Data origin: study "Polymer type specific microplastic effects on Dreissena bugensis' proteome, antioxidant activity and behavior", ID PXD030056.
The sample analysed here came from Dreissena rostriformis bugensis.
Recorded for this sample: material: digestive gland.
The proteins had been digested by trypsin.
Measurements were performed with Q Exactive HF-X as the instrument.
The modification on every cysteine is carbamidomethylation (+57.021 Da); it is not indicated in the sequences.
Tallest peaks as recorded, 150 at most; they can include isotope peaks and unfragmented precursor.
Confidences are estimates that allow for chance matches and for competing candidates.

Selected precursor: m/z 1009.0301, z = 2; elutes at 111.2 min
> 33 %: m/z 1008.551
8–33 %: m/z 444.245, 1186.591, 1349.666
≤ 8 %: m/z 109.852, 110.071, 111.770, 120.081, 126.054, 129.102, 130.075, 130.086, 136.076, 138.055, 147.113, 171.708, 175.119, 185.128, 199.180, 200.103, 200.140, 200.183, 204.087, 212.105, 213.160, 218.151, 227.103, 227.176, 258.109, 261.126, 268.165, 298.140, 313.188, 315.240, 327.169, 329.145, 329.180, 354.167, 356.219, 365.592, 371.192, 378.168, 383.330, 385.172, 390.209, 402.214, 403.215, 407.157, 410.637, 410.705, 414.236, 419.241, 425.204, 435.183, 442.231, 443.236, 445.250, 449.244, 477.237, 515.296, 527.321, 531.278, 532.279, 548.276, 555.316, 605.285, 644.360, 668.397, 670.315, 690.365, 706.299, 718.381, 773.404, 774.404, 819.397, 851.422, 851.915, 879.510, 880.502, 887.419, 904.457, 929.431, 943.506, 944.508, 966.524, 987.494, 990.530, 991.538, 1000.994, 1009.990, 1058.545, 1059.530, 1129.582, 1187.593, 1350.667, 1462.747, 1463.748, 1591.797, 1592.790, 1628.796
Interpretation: IIAQEIYGADGIELSPEAK
Probability: 0.99
Alternatives: none close
PTMs: none
Formula: C90H145N21O31
Error: +2.0 ppm
Explained intensity: 46%
Backbone bonds with an ion: 14 of 18
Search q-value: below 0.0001
Neutral mass: 2016.046 Da
Assignments: 129.102 y1-H2O, 130.086 y1-NH3, 136.076 immonium Y, 147.113 y1, 185.128 internal IA, 199.180 a2, 200.103 internal AQ, 200.140 y2-H2O, 200.183 a2 iso1, 218.151 y2, 227.103 internal PE, 227.176 b2, 258.109 internal QE, 298.140 internal PEA, 313.188 internal IAQ, 329.145 internal AQE, 329.180 y3-H2O, 356.219 internal IEL, 371.192 internal QEI, 385.172 internal SPEA, 407.157 internal YGAD, 442.231 internal IAQE, 443.236 internal IAQE iso1, 444.245 y4, 445.250 y4 iso1, 527.321 a5, 531.278 y5, 532.279 y5 iso1, 555.316 b5, 644.360 y6, 668.397 b6, 773.404 y7, 774.404 y7 iso1, 851.422 y16-H2O^2, 887.419 y17-NH3^2, 943.506 y9, 944.508 y9 iso1, 1058.545 y10, 1129.582 y11, 1186.591 y12, 1187.593 y12 iso1, 1349.666 y13, 1350.667 y13 iso1, 1462.747 y14, 1463.748 y14 iso1, 1591.797 y15, 1592.790 y15 iso1